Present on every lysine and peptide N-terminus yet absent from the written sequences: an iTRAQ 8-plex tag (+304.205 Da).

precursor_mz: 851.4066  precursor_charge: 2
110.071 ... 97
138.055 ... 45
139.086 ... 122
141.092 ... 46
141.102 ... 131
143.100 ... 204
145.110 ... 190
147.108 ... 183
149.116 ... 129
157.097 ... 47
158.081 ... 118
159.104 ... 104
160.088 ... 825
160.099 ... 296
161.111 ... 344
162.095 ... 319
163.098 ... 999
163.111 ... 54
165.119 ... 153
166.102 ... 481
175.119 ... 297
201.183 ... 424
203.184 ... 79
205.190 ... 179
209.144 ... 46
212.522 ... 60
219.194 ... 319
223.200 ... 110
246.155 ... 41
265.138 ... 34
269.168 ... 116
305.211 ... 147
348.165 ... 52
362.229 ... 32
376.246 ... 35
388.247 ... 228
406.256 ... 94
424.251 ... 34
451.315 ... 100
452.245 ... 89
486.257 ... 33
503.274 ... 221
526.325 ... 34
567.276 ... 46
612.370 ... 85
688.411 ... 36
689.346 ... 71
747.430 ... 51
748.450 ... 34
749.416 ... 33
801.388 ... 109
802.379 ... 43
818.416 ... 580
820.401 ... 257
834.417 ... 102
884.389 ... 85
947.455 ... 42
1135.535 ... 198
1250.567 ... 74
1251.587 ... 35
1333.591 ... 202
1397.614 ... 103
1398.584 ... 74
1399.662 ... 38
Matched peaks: y(1) at 175.119, y(2) at 246.155, y(7) at 818.416, y(8) at 947.455, y(10) at 1135.535, y(11) at 1250.567, b(1) at 452.245, b(2) at 567.276, b(5) at 884.389, y(7)-NH3 at 801.388, b(2)-CH4SO at 503.274, b(5)-CH4SO at 820.401, a(1) at 424.251, cleaved tag at 305.211
ID: M[+15.9949]DSTEPPYSQAR
Match probability: 0.99
Calculated monoisotopic mass: 1700.7983 Da | Bond coverage: 6 of 11

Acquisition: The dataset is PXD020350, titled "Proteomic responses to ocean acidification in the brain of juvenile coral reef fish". The material is from Acanthochromis polyacanthus. The study examines how elevated CO2 (short-term, long-term developmental and inter-generational exposure) affects the brain proteome of 5-week-old juvenile spiny damselfish whose parents were either behaviourally sensitive or tolerant to elevated CO2. Pools of three brains per treatment and parental phenotype were labelled with iTRAQ 8-plex, giving two experiments (two family lines) each mixing four CO2 treatments for two parental phenotypes. Sample details: material: whole brain; time: juvenile, 5 weeks old; extract: protein, tryptic peptides, SCX fractionated; mixed channels: control and elevated CO2 (short-term, long-term, inter-generational) for sensitive and tolerant parental phenotypes. The proteins were cleaved with trypsin. MS instrument: Q Exactive HF.